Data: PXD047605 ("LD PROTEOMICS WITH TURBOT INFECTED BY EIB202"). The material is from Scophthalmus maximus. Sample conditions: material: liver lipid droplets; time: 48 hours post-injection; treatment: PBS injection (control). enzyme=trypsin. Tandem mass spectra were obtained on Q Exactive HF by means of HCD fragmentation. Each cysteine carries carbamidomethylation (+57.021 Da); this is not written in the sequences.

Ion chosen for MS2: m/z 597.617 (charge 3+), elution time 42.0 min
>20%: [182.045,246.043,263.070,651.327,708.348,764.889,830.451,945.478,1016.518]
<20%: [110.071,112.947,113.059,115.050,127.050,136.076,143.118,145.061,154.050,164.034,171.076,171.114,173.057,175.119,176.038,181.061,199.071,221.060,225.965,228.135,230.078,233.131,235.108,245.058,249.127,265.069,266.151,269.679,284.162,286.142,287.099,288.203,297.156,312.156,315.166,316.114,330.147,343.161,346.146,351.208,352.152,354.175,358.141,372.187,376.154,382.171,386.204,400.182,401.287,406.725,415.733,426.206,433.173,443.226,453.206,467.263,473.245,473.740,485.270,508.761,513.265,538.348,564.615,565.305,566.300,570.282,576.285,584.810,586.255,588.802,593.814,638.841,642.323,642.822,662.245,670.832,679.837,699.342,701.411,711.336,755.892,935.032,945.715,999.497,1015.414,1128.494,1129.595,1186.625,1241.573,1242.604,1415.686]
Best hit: DM[Oxidation]LGGN[Deamidated]GIADEYHIIR, probability 99%
Theoretical neutral mass: 1789.8305 Da; Explained intensity: 70%; Backbone bonds with an ion: 14 of 15; Residues the ladder does not order: D1-M2
Fragment annotation: 263.070 b2 | 1016.518 y8 | 708.348 y13^2 | 945.478 y7 | 651.327 y11^2 | 830.451 y6 | 764.889 y14^2 | 593.814 y10^2 | 538.348 y4 | 701.411 y5 | 576.285 precursor-64^3 | 175.119 y1 | 679.837 y12^2 | 508.761 y8^2 | 401.287 y3 | 288.203 y2 | 199.071 b2-64 | 565.305 y9^2 | 1129.595 y9 | 287.099 int GGN[Deamidated]G | 376.154 b3 | 699.342 y13-18^2 | 230.078 int GGN[Deamidated] | 1186.625 y10 | 171.114 int LG | 473.245 y7^2 | 351.208 y5^2 | 136.076 imm Y | 143.118 int LG-28 | 110.071 imm H | 145.061 int GN[Deamidated]-28 | 358.141 b3-18 | 415.733 y6^2 | 755.892 y14-18^2 | 269.679 y4^2 | 245.058 b2-18 | 343.161 int LGGN[Deamidated] | 312.156 b3-64 | 642.822 y11-17^2 | 228.135 int LGG | 115.050 int GG | 642.323 y11-18^2 | 999.497 y8-17 | 433.173 b4 | 406.725 y6-18^2 | 1415.686 y13 | 316.114 int ADE | 670.832 y12-18^2 | 584.810 y10-18^2 | 286.142 int N[Deamidated]GI | 173.057 int GN[Deamidated] | 662.245 b7